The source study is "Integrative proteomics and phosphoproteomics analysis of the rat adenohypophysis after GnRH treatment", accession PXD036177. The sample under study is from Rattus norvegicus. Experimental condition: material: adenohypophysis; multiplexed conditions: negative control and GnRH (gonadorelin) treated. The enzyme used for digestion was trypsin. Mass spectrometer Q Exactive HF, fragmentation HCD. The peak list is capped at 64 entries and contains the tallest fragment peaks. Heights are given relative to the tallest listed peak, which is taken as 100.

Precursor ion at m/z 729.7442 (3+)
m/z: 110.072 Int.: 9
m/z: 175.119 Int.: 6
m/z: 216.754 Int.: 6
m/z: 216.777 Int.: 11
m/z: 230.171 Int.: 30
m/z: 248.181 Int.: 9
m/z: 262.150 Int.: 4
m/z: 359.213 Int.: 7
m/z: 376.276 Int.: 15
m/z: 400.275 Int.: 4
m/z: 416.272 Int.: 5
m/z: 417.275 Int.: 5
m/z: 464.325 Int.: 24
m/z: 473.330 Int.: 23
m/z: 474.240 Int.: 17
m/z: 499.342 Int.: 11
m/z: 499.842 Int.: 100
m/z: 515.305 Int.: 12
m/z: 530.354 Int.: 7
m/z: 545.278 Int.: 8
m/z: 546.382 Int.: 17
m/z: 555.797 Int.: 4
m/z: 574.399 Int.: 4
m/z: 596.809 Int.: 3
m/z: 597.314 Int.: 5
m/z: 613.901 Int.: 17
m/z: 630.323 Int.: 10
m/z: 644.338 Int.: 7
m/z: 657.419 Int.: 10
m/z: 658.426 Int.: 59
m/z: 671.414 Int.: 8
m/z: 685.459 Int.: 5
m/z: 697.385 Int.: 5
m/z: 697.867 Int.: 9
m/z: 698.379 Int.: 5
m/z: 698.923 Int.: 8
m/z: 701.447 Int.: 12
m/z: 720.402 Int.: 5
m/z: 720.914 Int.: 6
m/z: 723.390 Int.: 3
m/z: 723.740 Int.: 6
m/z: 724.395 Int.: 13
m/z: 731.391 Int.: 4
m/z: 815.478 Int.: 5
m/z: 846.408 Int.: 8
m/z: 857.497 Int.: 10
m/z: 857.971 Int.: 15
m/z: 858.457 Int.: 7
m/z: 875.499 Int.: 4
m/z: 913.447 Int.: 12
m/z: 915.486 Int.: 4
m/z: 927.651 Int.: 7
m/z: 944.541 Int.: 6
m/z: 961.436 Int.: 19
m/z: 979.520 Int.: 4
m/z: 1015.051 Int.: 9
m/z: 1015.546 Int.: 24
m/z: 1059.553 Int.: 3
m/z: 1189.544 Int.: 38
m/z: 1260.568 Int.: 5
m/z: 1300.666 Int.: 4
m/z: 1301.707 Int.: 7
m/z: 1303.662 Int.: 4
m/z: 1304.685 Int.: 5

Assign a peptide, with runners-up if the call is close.
(+229.16)-EN(+0.98)GVTDDLDAPK(+229.16)PK(+229.16) (near certain)

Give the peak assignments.
230.171 = whole tag; 359.213 = b1; 376.276 = y1; 464.325 = y4++; 473.330 = y2; 474.240 = b2; 499.842 = y5++; 613.901 = y7++; 630.323 = b4; 671.414 = y8++; 723.740 = p-H2O+++; 846.408 = b6; 857.497 = y12++; 927.651 = y4; 961.436 = b7; 1189.544 = b9; 1260.568 = b10

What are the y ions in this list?
y1, y2, y4, y5, y7, y8 and y12.

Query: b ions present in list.
b1, b2, b4, b6, b7, b9 and b10.

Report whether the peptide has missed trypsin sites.
None were missed.